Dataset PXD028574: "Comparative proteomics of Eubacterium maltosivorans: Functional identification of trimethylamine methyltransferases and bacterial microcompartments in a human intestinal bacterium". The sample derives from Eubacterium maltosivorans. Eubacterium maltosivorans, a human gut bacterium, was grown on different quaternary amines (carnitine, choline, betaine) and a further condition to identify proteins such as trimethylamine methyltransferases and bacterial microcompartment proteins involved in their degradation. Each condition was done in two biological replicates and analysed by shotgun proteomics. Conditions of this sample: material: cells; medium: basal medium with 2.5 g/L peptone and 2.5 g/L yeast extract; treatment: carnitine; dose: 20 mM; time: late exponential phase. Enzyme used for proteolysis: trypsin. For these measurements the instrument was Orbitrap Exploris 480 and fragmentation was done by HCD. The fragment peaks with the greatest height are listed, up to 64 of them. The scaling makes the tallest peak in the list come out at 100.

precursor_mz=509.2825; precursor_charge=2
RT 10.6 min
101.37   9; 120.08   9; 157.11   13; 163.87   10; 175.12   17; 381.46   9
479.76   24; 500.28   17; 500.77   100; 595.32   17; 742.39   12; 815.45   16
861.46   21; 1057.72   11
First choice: RPNQVFTR
Assignment confidence: 98%
Alternative assignments: none close
Backbone bonds with an ion: 4 of 7; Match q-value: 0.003; Observed mass: 1016.550 Da
Marked peaks: 120.08 Imm-F, 157.11 y1-18, 175.12 y1, 500.28 prec-18(2+), 500.77 prec-17(2+), 595.32 b5, 742.39 b6, 861.46 y7